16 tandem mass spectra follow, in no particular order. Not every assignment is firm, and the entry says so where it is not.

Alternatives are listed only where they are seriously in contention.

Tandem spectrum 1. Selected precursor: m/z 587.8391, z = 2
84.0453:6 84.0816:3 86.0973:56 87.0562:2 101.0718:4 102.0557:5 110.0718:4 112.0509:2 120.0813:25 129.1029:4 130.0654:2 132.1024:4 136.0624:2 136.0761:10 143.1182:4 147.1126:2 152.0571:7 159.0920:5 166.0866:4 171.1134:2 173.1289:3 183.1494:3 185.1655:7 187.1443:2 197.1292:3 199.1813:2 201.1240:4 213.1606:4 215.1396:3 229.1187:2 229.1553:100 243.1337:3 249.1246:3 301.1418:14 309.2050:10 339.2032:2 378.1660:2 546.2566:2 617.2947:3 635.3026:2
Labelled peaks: nothing assigned
ID: no peptide assigned

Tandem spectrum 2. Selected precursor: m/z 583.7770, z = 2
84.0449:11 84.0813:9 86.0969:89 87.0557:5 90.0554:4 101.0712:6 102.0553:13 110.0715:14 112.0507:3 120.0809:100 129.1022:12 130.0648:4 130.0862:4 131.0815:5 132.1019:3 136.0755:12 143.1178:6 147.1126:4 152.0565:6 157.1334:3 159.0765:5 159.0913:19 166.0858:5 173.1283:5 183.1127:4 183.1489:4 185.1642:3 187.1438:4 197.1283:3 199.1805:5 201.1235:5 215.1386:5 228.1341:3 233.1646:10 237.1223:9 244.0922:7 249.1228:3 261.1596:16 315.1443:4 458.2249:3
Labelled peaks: nothing assigned
ID: unknown

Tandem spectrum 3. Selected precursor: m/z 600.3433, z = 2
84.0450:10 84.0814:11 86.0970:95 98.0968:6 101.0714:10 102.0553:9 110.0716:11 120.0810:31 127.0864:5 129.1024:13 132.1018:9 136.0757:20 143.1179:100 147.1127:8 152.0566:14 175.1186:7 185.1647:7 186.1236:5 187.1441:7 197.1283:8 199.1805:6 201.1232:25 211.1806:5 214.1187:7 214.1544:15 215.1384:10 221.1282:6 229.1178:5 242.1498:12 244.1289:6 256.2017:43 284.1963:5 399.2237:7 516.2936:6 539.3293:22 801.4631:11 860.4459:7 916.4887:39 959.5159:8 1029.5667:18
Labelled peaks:
175.1186,y(1) +R
539.3293,y(5)
801.4631,y(7) +YV
916.4887,y(8) +D
1029.5667,y(9) +L
284.1963,b(2) +(+57.02)-LL
399.2237,b(3) +D
143.1179,a(1)
256.2017,a(2)
197.1283,internal-VP
201.1232,internal-LD-CO
229.1178,internal-LD
86.0970,imm L/I
136.0757,imm Y
ID: (+57.02)-LLDYVPIGPR (80%)

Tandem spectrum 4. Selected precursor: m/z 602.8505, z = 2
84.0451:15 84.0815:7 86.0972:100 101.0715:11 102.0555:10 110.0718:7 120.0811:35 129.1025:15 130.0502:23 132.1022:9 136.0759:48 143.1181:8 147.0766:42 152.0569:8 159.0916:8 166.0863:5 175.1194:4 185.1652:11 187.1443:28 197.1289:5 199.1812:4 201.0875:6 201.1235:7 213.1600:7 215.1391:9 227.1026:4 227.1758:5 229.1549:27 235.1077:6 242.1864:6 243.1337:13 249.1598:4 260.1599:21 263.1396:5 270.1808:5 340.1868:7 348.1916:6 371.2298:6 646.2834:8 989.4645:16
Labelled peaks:
147.0766,y(1) +Q
260.1599,y(2) +L
213.1600,b(2) +LV
270.1808,b(3) +G
130.0502,y(1)-NH3
243.1337,y(2)-NH3
185.1652,a(2)
242.1864,a(3)
199.1812,internal-II-CO
201.1235,internal-SI
227.1758,internal-II
235.1077,internal-AY
348.1916,internal-IAY
84.0451,imm Q-NH3
86.0972,imm L/I
101.0715,imm Q
136.0759,imm Y
ID: LVGQSIIAYLQ (45%)

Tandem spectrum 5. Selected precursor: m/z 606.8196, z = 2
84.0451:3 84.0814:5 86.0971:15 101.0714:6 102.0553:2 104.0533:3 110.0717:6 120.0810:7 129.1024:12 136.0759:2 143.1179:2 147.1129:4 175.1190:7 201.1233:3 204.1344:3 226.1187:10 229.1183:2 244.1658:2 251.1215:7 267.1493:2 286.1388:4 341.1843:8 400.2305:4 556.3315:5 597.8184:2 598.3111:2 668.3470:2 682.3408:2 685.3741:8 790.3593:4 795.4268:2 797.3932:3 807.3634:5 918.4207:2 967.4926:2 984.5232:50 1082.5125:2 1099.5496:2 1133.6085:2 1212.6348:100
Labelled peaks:
175.1190,y(1) +R
400.2305,y(3) +PQ
556.3315,y(4) +R
685.3741,y(5) +E
984.5232,y(8) +GLE
1099.5496,y(9) +D
229.1183,b(2) +LD
286.1388,b(3) +G
668.3470,y(5)-NH3
797.3932,y(6)-NH3
967.4926,y(8)-NH3
201.1233,a(2)
597.8184,precursor-H2O^2
598.3111,precursor-NH3^2
1212.6348,precursor
84.0451,imm E-H2O
86.0971,imm L/I
101.0714,imm Q
102.0553,imm E
ID: LDGLEERPQR (99%)
Precursor mass error: -1.0 ppm
Bonds covered: 7 of 9
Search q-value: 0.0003

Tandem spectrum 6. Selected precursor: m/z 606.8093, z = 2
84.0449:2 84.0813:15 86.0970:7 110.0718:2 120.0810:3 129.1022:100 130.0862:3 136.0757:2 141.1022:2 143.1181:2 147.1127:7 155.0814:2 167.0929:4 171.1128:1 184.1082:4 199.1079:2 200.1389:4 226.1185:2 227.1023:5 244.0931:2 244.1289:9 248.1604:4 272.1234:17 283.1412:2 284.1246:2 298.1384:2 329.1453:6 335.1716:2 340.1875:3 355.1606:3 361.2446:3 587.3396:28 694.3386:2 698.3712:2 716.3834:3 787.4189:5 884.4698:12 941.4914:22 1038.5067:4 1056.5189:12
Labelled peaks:
147.1127,y(1) +K
248.1604,y(2) +T
361.2446,y(3) +L
587.3396,y(5) +PE
716.3834,y(6) +E
787.4189,y(7) +A
884.4698,y(8) +P
941.4914,y(9) +G
1056.5189,y(10) +D
272.1234,b(2) +(+57.02)-VD
329.1453,b(3) +G
130.0862,y(1)-NH3
698.3712,y(6)-H2O
1038.5067,y(10)-H2O
129.1022,a(1)
244.1289,a(2)
155.0814,internal-GP
199.1079,internal-EP-CO
226.1185,internal-GPA
227.1023,internal-EP
298.1384,internal-PAE
340.1875,internal-PEL
355.1606,internal-GPAE
84.0449,imm E-H2O
84.0813,imm K-NH3
86.0970,imm L/I
ID: (+57.02)-VDGPAEPELTK (85%)
Precursor mass error: +0.5 ppm
Bonds covered: 9 of 10
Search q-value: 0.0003

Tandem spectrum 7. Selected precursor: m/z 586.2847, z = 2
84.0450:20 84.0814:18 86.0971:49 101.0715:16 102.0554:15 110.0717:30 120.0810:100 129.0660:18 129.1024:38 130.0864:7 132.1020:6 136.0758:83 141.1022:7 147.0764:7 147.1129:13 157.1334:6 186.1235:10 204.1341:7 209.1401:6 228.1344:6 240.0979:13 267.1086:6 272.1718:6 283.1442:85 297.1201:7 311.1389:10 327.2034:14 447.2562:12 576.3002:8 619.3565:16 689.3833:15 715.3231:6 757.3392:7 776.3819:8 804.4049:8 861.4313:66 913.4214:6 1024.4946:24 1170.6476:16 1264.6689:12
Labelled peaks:
147.1129,y(1) +K
447.2562,y(3) +KD(+57.02)
576.3002,y(4) +E
689.3833,y(5) +L
804.4049,y(6) +D
861.4313,y(7) +G
1024.4946,y(8) +Y
311.1389,b(2) +FY
129.1024,y(1)-H2O
130.0864,y(1)-NH3
283.1442,a(2)
84.0450,imm E-H2O
84.0814,imm K-NH3
86.0971,imm L/I
102.0554,imm E
120.0810,imm F
136.0758,imm Y
ID: FYGDLEKD(+57.02)K (35%) / FYGDLEK(+57.02)DK (35%)
The site of the modification is ambiguous.

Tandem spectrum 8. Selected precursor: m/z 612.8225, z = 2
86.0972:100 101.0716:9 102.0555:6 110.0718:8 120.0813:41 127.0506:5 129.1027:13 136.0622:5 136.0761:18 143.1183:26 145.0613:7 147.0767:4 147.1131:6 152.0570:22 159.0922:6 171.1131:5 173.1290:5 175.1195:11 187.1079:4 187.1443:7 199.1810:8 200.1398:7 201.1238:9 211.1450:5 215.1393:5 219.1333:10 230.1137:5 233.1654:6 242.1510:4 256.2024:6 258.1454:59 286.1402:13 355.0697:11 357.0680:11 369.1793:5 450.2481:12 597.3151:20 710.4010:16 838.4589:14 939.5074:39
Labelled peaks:
175.1195,y(1) +R
450.2481,y(4) +GFA
597.3151,y(5) +F
710.4010,y(6) +L
838.4589,y(7) +Q
939.5074,y(8) +T
286.1402,b(2) +(+57.02)-DL
369.1793,b(3)-H2O
145.0613,a(1)
258.1454,a(2)
187.1443,internal-LT-CO
215.1393,internal-LT
230.1137,internal-TQ
242.1510,internal-QL
86.0972,imm L/I
101.0716,imm Q
120.0813,imm F
ID: (+57.02)-DLTQLFGFAR (55%) / D(+57.02)LTQLFGFAR (10%)
The site of the modification is ambiguous.

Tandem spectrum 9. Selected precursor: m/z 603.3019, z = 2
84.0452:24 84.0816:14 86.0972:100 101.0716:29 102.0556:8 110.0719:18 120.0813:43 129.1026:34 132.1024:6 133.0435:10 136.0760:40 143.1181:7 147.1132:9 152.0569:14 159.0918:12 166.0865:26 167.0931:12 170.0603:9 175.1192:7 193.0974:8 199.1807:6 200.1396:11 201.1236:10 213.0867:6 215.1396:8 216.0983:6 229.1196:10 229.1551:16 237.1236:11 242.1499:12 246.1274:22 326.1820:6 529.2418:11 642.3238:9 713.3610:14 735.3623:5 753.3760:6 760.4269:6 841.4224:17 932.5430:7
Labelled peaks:
166.0865,y(1) +F
237.1236,y(2) +A
529.2418,b(4)
642.3238,b(5) +I
713.3610,b(6) +A
841.4224,b(7) +Q
201.1236,internal-DI-CO
229.1196,internal-DI
84.0452,imm Q-NH3
86.0972,imm L/I
101.0716,imm Q
110.0719,imm H
120.0813,imm F
136.0760,imm Y
ID: LYHDIAQQAF (99%)
Precursor mass error: +1.3 ppm
Bonds covered: 6 of 9
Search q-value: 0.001

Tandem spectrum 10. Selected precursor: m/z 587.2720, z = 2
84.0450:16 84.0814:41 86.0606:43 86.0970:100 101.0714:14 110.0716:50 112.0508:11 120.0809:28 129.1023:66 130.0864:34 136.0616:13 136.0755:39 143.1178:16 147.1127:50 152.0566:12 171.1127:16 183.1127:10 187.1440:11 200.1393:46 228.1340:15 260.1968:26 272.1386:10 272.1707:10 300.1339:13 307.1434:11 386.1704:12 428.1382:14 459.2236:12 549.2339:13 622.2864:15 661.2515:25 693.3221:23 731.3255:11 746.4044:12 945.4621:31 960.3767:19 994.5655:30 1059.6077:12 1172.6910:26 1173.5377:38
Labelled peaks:
147.1127,y(1) +K
260.1968,y(2) +L
746.4044,y(6)
428.1382,b(3) +C(+39.99)FH
129.1023,y(1)-H2O
130.0864,y(1)-NH3
1173.5377,precursor
84.0450,imm E-H2O
84.0814,imm K-NH3
86.0970,imm L/I
101.0714,imm Q
110.0716,imm H
120.0809,imm F
ID: C(+39.99)FHEQQTLK (40%)

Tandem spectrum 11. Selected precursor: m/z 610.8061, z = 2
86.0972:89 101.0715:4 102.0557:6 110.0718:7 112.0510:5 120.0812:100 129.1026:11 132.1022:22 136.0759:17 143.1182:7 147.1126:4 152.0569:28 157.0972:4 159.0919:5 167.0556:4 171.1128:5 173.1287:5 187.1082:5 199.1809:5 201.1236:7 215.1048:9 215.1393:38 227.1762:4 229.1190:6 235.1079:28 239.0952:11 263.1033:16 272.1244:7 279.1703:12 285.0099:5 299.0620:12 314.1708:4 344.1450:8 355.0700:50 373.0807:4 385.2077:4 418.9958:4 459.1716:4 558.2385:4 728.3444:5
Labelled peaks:
132.1022,y(1) +L
279.1703,y(2) +F
215.1048,b(2) +VD
314.1708,b(3) +V
558.2385,b(5) +ED
728.3444,b(7) +LG
187.1082,a(2)
129.1026,internal-GV-CO
143.1182,internal-LG-CO
157.0972,internal-GV
171.1128,internal-LG
201.1236,internal-VE-CO
229.1190,internal-VE
235.1079,internal-DF-CO
263.1033,internal-DF
272.1244,internal-GVD
344.1450,internal-DVE
385.2077,internal-DLGV
459.1716,internal-DVED
86.0972,imm L/I
102.0557,imm E
120.0812,imm F
ID: VDVEDLGVDFL (85%)
Precursor mass error: +0.3 ppm
Bonds covered: 6 of 10
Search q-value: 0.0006

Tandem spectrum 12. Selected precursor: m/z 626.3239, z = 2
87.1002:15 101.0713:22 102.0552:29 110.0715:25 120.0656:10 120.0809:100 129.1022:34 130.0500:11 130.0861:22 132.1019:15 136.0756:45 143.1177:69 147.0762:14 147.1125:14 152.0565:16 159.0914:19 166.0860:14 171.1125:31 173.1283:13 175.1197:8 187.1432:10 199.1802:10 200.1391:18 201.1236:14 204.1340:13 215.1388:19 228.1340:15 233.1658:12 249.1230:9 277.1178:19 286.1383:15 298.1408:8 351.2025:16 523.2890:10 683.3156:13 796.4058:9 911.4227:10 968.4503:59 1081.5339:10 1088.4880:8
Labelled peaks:
147.1125,y(1) +K
204.1340,y(2) +G
351.2025,y(3) +F
523.2890,y(5) +TA
683.3156,y(6) +C(+57.02)
796.4058,y(7) +L
911.4227,y(8) +D
968.4503,y(9) +G
1081.5339,y(10) +I
171.1125,b(2) +GL
129.1022,y(1)-H2O
130.0861,y(1)-NH3
143.1177,a(2)
286.1383,internal-IGD
120.0809,imm F
ID: GLIGDLC(+57.02)TAFGK (99%)
Precursor mass error: +0.3 ppm
Bonds covered: 9 of 11
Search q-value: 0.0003

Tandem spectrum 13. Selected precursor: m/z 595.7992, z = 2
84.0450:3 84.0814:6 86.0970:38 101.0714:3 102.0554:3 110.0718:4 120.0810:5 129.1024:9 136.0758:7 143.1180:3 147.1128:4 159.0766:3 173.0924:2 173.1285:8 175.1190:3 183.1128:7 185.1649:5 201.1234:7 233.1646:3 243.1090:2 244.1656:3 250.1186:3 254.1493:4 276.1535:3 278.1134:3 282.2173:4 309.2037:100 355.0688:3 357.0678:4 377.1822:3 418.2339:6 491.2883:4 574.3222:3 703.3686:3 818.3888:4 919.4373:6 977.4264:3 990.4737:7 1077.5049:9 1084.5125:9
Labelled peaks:
147.1128,y(1) +K
276.1535,y(2) +Q(+0.98)
574.3222,y(5) +AQV
703.3686,y(6) +E
818.3888,y(7) +D
919.4373,y(8) +T
990.4737,y(9) +A
1077.5049,y(10) +S
201.1234,b(2) +IS
129.1024,y(1)-H2O
183.1128,b(2)-H2O
254.1493,b(3)-H2O
173.1285,a(2)
244.1656,a(3)
84.0450,imm E-H2O
84.0814,imm K-NH3
86.0970,imm L/I
101.0714,imm Q
102.0554,imm E
ID: ISATDEAQVQ(+0.98)K (90%) / ISATDEAQ(+0.98)VQK (5%)
The site of the modification is ambiguous.
Precursor mass error: +1.0 ppm
Bonds covered: 8 of 10
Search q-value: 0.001

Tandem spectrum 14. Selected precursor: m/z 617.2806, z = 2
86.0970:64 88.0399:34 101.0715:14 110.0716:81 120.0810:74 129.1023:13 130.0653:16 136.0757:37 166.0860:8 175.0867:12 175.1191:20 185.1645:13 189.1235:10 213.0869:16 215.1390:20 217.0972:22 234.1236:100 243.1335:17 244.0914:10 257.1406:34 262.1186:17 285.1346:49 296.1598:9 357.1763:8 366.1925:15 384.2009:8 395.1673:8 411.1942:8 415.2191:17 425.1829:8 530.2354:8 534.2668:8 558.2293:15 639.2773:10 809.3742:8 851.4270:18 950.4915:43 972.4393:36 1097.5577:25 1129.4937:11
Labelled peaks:
415.2191,y(4)
809.3742,y(7) +QEH
972.4393,y(8) +Y
262.1186,b(2) +NF
425.1829,b(3) +Y
534.2668,y(5)-H2O
234.1236,a(2)
213.0869,internal-PD
395.1673,internal-QEH
558.2293,internal-YQEH
86.0970,imm L/I
88.0399,imm D
101.0715,imm Q
110.0716,imm H
120.0810,imm F
136.0757,imm Y
ID: NFYQEHPDLA (35%)

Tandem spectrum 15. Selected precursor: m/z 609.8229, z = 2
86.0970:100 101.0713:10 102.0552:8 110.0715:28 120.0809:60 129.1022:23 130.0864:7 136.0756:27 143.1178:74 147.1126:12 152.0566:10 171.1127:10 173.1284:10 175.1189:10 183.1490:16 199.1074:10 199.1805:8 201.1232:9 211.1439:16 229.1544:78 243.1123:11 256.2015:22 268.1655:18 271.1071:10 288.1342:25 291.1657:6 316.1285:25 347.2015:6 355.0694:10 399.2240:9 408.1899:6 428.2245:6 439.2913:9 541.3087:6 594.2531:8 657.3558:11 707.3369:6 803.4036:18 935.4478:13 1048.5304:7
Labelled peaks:
147.1126,y(1) +K
408.1899,y(3) +TC(+57.02)
594.2531,y(5) +GE
707.3369,y(6) +L
935.4478,y(8) +DI
1048.5304,y(9) +L
171.1127,b(1) +(+57.02)-I
399.2240,b(3) +LD
129.1022,y(1)-H2O
130.0864,y(1)-NH3
143.1178,a(1)
256.2015,a(2)
86.0970,imm L/I
102.0552,imm E
ID: (+57.02)-ILDILGETC(+57.02)K (75%)

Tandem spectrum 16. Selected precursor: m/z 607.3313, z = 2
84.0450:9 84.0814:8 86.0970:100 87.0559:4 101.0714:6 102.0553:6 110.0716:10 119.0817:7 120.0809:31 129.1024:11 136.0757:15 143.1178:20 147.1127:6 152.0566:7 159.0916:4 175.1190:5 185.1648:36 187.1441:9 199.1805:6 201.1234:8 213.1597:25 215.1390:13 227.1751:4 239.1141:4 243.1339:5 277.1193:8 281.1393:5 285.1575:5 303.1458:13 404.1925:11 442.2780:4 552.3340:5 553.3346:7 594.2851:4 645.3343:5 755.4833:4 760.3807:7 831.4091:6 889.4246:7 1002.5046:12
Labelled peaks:
303.1458,y(2) +HF
404.1925,y(3) +T
645.3343,y(5) +QI
213.1597,b(2) +VL
185.1648,a(2)
187.1441,internal-IT-CO
199.1805,internal-LL-CO
215.1390,internal-IT
227.1751,internal-LL
239.1141,internal-TH
243.1339,internal-LE
84.0450,imm E-H2O
86.0970,imm L/I
87.0559,imm N
101.0714,imm Q
102.0553,imm E
110.0716,imm H
120.0809,imm F
ID: VLLENQITHF (60%)

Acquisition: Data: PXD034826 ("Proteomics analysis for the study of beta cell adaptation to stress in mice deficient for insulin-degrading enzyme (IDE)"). The sample analysed here came from Mus musculus. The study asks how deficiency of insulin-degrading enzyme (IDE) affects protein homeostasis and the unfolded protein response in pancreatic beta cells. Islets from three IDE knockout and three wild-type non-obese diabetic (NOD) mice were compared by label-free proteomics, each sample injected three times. enzyme=trypsin. Acquired on timsTOF. Fragment m/z values are singly charged equivalents where a charge could be assigned, and as recorded otherwise.